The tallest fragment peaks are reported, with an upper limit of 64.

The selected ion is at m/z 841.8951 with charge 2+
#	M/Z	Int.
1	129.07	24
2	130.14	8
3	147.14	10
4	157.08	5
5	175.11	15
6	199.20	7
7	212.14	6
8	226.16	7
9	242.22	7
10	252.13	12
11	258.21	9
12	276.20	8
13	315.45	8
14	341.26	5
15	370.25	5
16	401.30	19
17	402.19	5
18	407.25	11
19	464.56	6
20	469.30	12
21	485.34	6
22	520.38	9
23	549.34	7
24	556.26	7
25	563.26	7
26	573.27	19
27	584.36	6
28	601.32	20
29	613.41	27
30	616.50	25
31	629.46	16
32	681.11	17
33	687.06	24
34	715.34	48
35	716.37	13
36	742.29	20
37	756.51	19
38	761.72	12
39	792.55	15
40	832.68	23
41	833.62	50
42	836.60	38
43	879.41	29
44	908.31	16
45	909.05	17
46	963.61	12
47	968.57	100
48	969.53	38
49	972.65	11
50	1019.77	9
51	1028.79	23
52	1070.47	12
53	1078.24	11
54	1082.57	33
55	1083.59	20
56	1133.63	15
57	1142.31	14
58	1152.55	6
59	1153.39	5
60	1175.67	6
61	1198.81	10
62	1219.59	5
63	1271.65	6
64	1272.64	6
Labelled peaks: 175.11 y(1); 401.30 y(3); 613.41 y(5); 742.29 y(6); 968.57 y(8); 1082.57 y(9); 1219.59 y(10); 601.32 b(5); 715.34 b(6); 1070.47 b(9); 157.08 y(1)-H2O; 573.27 a(5); 402.19 y(3) M+1; 716.37 b(6) M+1; 969.53 y(8) M+1; 1083.59 y(9) M+1
Ranked matches: {"FDSNHNPEEPDIIR": 0.99}
Chemical formula: C72H107N21O26
Mass error: +3.6 ppm
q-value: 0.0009
Species: Mus musculus
Observed mass: 1681.776 Da

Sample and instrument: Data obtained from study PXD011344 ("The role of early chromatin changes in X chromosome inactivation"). Taxon: Mus musculus. Sample details: strain: TX1072 female embryonic stem cell line or derived clone; material: embryonic stem cell nuclear extract; extract: anti-FLAG immunoprecipitation, on-bead digest. Enzyme used for proteolysis: trypsin. Instrument used: Orbitrap Fusion. Fragmentation used: HCD. MS2 resolution: low (0.5 m/z tolerance).